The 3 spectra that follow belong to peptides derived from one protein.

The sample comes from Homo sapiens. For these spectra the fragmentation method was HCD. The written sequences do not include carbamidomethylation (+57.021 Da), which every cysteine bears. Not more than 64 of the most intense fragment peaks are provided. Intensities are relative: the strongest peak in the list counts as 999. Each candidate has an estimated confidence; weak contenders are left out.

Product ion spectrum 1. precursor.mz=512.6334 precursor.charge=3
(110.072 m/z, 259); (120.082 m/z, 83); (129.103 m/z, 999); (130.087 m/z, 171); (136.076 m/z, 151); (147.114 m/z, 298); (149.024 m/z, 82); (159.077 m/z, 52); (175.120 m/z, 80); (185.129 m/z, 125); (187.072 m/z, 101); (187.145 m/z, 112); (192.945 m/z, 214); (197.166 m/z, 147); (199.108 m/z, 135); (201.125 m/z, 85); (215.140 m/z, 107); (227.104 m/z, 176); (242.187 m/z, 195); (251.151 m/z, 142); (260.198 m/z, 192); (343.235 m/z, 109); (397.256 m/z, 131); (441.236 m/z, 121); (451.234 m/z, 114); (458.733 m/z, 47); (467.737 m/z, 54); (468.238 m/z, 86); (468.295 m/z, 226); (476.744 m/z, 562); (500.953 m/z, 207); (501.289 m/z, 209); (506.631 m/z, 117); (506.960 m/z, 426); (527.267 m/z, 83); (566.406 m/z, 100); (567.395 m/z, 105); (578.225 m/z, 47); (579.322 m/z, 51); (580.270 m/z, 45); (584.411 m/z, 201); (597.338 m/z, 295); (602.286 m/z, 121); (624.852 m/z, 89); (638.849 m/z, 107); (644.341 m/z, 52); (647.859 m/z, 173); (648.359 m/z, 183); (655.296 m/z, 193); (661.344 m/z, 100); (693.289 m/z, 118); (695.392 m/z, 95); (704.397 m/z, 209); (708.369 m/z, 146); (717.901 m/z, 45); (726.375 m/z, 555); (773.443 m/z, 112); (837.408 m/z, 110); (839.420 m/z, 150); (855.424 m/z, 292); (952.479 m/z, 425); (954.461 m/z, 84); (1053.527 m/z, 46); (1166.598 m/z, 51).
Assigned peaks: Imm-H (110.072) | y1-H2O (129.103) | y1-NH3 (130.087) | y1 (147.114) | int(LT-CO) (187.145) | int(TP) (199.108) | int(LT) (215.140) | int(PE) (227.104) | b2 (242.187) | int(HL) (251.151) | y2 (260.198) | int(KLT) (343.235) | y3 (397.256) | int(LTPE) (441.236) | int(EAHL) (451.234) | y8-H2O²⁺ (467.737) | y4 (468.295) | y8²⁺ (476.744) | prec-H2O³⁺ (506.631) | prec-NH3³⁺ (506.960) | y9²⁺ (527.267) | b5-H2O (566.406) | b5-NH3 (567.395) | y5-H2O (579.322) | b5 (584.411) | y5 (597.338) | b11²⁺ (638.849) | y11²⁺ (647.859) | y11²⁺ iso1 (648.359) | int(PEEEAH) (693.289) | b12²⁺ (695.392) | y12²⁺ (704.397) | y6-H2O (708.369) | y6 (726.375) | y7-H2O (837.408) | y7 (855.424) | y8 (952.479) | y9 (1053.527) | y10 (1166.598)
Potential peptides:
* KIKLTPEEEAHLK	99%

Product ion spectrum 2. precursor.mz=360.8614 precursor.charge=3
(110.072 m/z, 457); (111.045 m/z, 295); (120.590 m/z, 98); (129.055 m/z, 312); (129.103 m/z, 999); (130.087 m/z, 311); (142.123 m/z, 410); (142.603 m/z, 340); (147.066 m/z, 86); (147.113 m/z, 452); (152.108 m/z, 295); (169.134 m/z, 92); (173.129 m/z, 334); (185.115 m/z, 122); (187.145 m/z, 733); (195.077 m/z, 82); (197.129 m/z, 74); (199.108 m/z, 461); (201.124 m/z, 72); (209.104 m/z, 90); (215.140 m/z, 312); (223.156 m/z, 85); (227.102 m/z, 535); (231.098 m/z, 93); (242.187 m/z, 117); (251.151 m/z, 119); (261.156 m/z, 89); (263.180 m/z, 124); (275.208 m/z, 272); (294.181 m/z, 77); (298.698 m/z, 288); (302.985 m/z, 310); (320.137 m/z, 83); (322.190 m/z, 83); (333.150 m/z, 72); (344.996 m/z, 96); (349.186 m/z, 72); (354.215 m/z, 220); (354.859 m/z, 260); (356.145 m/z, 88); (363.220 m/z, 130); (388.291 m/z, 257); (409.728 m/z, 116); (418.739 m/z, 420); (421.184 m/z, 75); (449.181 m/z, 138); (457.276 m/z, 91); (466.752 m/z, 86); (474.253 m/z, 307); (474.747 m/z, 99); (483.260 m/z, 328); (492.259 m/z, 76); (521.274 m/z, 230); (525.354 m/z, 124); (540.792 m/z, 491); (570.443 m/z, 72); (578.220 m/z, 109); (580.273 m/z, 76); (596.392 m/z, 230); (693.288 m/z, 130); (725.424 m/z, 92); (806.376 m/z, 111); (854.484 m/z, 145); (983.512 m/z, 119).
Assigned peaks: Imm-H (110.072) | y1-H2O (129.103) | y1-NH3 (130.087) | y1 (147.113) | a2 (199.108) | int(AH) (209.104) | int(HL-CO) (223.156) | b2 (227.102) | int(LK) (242.187) | int(HL) (251.151) | y4²⁺ (263.180) | y2 (275.208) | y5²⁺ (298.698) | int(AHL) (322.190) | y6-H2O²⁺ (354.215) | prec-H2O³⁺ (354.859) | b3 (356.145) | y6²⁺ (363.220) | y3 (388.291) | y7-H2O²⁺ (418.739) | y8-H2O²⁺ (483.260) | y8²⁺ (492.259) | y4 (525.354) | prec²⁺ (540.792) | y5 (596.392) | b6 (693.288) | y6 (725.424) | b7 (806.376) | y7 (854.484) | y8 (983.512)
Potential peptides:
* PEEEAHLKK	99%

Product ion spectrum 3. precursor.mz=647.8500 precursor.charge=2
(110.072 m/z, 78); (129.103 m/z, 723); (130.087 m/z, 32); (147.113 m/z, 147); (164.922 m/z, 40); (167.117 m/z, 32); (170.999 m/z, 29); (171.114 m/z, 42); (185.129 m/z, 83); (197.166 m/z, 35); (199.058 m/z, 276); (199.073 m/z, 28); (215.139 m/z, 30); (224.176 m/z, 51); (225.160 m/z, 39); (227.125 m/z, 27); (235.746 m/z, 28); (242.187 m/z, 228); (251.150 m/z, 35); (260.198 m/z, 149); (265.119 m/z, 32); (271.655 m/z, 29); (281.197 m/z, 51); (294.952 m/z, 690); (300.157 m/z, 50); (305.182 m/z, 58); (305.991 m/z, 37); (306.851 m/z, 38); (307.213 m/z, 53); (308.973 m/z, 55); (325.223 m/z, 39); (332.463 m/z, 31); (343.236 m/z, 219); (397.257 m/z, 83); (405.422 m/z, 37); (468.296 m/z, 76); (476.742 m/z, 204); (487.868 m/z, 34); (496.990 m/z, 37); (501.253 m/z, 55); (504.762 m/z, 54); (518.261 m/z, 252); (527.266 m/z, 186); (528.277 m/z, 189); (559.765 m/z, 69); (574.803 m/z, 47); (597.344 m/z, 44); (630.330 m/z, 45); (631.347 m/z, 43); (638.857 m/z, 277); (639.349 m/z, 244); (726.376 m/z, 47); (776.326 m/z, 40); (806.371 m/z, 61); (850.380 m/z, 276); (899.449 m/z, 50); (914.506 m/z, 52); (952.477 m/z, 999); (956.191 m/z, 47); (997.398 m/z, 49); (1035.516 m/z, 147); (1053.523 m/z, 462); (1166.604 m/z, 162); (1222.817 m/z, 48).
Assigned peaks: Imm-H (110.072) | y1-H2O (129.103) | y1-NH3 (130.087) | y1 (147.113) | int(LT) (215.139) | b2-H2O (224.176) | b2-NH3 (225.160) | b2 (242.187) | int(HL) (251.150) | y2 (260.198) | b3-H2O (325.223) | b3 (343.236) | y3 (397.257) | y4 (468.296) | y8²⁺ (476.742) | b9²⁺ (518.261) | y9²⁺ (527.266) | b10²⁺ (574.803) | prec-H2O²⁺ (638.857) | y6 (726.376) | y8 (952.477) | b9 (1035.516) | y9 (1053.523) | y10 (1166.604)
Potential peptides:
* KLTPEEEAHLK	90%

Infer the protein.
L-lactate dehydrogenase A-like 6B (LDHAL6B, Q9BYZ2).

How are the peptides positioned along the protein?
KIKLTPEEEAHLK (354-366), KLTPEEEAHLK (356-366), PEEEAHLKK (359-367).

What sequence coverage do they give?
4% (14 of 381 residues).